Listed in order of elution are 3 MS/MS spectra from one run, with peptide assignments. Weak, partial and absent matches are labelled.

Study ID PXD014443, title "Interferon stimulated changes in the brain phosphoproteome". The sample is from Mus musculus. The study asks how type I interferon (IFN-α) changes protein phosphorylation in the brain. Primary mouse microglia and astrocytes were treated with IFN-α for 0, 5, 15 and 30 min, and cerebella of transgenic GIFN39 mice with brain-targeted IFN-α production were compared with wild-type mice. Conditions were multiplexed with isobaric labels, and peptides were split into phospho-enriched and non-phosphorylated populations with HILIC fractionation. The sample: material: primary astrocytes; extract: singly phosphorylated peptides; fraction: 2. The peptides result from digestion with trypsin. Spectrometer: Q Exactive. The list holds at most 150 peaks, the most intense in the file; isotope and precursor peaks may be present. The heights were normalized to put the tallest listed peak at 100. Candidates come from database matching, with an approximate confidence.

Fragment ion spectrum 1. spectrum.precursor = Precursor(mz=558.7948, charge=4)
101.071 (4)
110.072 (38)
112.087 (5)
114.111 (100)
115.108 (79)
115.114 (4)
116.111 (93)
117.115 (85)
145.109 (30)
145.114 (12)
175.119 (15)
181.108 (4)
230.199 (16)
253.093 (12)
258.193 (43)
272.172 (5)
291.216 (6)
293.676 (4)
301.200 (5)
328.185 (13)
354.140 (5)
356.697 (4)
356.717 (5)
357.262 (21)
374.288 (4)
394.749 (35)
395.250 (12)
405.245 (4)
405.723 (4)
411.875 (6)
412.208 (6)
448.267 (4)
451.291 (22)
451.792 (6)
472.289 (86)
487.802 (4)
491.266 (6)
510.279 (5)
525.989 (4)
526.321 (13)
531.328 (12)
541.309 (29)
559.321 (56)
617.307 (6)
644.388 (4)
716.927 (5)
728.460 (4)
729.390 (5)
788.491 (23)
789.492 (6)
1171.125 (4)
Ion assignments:
ion	m/z
y1 +R	175.12
y2 +P	272.17
y5 +PK[iTRAQ4plex]F	788.49
y5^2	394.75
y6^2 +I	451.29
y6^3	301.20
b4^2	293.68
b5-H3PO4^2	328.19
b6-H3PO4^2	356.70
b9-H3PO4^2	491.27
b11-H3PO4^2	617.31
int THD	354.14
imm(H)	110.07
imm(R-NH3)	112.09
whole tag	145.11
tag reporter	114.11
tag reporter	115.11
tag reporter	115.11
tag reporter	116.11
tag reporter	117.12
y5^2+i	395.25
y6^2+i	451.79
y5+i	789.49
Putative peptide: [iTRAQ4plex]-GLRDS[Phospho]GPATHDIPK[iTRAQ4plex]FPR (0.95)
Modifications: an iTRAQ 4-plex tag on the N-terminus, phosphorylation on S5 and an iTRAQ 4-plex tag on K14; Taxon: Mus musculus; Order not shown by the fragments: G1-D4, S5-D11, P13-F15

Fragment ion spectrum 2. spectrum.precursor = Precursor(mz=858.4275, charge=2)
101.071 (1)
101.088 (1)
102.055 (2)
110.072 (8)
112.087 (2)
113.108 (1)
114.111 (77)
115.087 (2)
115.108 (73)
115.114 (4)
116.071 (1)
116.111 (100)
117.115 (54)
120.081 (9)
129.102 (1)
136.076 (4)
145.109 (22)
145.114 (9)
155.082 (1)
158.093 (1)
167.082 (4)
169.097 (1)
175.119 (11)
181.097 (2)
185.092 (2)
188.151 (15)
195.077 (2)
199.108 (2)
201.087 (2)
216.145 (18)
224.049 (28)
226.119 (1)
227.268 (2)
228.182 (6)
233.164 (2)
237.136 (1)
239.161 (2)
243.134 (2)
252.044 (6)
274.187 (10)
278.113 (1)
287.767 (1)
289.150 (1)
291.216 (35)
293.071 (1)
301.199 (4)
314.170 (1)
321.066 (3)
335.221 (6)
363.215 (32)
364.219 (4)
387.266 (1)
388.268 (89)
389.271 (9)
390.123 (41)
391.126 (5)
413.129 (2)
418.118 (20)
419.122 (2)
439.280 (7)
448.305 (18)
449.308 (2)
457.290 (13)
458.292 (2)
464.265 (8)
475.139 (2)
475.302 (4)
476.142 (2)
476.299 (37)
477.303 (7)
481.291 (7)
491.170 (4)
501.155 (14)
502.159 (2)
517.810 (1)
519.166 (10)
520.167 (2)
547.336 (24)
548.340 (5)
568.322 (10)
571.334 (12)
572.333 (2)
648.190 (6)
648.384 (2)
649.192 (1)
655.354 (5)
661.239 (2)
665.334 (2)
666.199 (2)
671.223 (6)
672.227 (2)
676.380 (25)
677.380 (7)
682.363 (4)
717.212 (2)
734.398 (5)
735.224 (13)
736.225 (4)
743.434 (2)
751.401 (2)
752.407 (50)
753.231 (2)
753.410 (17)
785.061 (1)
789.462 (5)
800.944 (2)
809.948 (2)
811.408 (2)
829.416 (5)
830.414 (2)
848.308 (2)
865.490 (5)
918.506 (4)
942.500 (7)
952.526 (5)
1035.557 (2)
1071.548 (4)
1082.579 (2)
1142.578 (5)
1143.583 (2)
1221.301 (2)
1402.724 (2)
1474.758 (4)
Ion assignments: no ion series assigned
Putative peptide: not identified

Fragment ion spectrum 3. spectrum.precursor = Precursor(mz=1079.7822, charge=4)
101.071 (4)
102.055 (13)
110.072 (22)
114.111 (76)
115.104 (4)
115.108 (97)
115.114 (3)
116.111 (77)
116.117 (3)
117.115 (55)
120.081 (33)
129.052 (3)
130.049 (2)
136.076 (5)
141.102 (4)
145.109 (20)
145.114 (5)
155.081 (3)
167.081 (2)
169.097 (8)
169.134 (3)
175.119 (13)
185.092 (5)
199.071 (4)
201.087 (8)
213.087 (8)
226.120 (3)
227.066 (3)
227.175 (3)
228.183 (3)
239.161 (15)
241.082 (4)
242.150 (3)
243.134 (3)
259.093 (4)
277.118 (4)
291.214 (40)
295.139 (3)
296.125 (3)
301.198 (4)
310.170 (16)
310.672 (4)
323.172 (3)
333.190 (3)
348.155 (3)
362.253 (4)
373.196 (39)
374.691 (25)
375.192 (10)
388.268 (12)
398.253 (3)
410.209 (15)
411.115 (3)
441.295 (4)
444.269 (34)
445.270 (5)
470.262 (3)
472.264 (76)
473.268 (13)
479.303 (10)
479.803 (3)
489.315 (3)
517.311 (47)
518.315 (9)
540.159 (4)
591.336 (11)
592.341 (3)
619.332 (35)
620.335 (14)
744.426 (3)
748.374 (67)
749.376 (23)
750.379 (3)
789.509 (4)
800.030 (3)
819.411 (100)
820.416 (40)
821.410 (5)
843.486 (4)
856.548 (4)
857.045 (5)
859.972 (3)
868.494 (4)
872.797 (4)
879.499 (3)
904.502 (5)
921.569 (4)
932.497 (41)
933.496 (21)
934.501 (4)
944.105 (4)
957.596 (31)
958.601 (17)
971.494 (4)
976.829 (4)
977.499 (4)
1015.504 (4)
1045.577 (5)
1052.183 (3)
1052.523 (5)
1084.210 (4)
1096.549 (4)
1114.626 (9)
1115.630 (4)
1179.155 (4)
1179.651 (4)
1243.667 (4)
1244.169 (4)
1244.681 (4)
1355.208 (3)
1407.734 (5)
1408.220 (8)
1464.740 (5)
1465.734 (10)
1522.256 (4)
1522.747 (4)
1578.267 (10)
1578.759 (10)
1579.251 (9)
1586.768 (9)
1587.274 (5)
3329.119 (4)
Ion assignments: no ion series assigned
Putative peptide: no peptide assigned